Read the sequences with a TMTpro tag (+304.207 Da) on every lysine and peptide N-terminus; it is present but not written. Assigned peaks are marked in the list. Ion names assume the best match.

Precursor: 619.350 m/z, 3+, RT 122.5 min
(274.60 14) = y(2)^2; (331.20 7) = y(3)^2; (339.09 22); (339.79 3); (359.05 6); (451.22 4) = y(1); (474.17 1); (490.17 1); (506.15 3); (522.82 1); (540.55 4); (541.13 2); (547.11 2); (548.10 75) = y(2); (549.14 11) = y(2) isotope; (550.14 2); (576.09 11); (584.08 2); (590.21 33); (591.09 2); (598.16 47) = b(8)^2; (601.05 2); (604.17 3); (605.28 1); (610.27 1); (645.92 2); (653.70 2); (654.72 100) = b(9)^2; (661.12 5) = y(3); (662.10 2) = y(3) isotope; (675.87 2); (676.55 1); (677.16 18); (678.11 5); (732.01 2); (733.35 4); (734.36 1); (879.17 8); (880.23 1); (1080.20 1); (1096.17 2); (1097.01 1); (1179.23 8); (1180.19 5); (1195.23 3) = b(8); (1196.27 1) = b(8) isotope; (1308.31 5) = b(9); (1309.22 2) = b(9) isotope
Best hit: QENGTFDVLPK, probability 0.99
Mods: only the fixed ones
Calculated monoisotopic mass: 1855.0337 Da
Cleavages seen: 3 of 10
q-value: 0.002
Residues whose order the peaks leave open: Q1-V8

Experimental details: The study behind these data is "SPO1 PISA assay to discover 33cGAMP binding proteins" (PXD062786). Sample organism: Bacillus phage SPO1. Sample details: material: phage-infected cell lysate; extract: soluble protein after heat treatment (PISA); multiplexed conditions: buffer control, 3′3′-cGAMP 200 µM, 3′3′-cGG 200 µM; heat gradient 48–58 °C. Enzymatic digestion was performed using trypsin. Peptides were fragmented with CID and the spectra were recorded on Orbitrap Eclipse. The fragment scans are low resolution (about ±0.5 m/z).